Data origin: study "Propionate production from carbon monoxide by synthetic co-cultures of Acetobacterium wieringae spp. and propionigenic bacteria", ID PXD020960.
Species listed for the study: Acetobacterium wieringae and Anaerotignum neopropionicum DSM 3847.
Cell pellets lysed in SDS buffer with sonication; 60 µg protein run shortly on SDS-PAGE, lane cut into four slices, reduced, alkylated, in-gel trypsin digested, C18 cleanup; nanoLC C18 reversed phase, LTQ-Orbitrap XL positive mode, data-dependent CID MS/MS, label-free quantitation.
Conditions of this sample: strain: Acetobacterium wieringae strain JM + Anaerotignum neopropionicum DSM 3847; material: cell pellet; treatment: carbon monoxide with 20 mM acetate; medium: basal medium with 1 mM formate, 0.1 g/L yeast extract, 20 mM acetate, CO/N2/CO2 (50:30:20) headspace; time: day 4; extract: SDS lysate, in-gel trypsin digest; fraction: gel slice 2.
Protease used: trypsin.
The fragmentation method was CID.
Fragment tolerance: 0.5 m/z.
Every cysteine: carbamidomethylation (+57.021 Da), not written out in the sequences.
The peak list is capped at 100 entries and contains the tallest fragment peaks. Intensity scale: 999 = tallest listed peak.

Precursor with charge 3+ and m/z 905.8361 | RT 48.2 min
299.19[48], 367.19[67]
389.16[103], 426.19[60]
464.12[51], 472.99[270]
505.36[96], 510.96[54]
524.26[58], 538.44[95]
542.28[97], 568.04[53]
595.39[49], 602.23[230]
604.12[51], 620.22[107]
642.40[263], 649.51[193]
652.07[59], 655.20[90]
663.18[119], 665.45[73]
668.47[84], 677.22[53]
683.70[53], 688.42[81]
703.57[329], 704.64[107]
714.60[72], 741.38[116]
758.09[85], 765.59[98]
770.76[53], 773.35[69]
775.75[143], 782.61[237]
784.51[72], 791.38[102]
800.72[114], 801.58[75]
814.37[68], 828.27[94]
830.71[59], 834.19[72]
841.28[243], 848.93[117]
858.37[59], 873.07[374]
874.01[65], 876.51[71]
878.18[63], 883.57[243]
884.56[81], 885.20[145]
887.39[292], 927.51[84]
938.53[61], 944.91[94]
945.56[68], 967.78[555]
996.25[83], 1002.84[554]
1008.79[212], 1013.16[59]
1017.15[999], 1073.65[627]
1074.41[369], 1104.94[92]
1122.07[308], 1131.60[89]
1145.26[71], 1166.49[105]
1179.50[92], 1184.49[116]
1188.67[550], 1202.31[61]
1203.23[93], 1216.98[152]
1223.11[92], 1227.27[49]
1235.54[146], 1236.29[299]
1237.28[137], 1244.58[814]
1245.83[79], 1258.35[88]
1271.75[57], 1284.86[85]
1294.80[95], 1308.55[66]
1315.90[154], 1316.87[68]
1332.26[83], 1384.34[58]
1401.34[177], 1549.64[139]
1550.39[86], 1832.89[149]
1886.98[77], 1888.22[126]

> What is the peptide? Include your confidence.
VKINDIVTPADAYLEELKTELNVK
Estimated confidence: confident, 99%
Also possible: n/a

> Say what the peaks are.
472.99 [y(8)++], 542.28 [a(5)], 602.23 [y(5) or y(10)++], 665.45 [b(6)-H2O], 703.57 [y(6)], 704.64 [y(6) M+1], 775.75 [y(13)++], 782.61 [b(7)], 873.07 [y(23)+++], 883.57 [b(8)], 884.56 [b(8) M+1], 927.51 [y(8)-NH3], 967.78 [y(17)++], 1017.15 [y(18)++], 1073.65 [y(9)], 1122.07 [b(20)++], 1131.60 [y(20)++], 1166.49 [b(11)], 1235.54 [b(22)++ or y(22)-H2O++], 1244.58 [y(22)++], 1315.90 [y(11)], 1316.87 [y(11) M+1], 1832.89 [y(16)]

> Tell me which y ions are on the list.
y6, y8, y9, y11, y13, y16, y17, y18, y20, y22 and y23.

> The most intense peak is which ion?
The ion y(18)++ accounts for m/z 1017.15: the last 18 residues (VTPADAYLEELKTELNVK), charge 2+.

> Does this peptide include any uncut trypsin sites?
Missed cleavage count: 2; located after K2 and K18.

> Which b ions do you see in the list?
b7, b8, b11 and b20.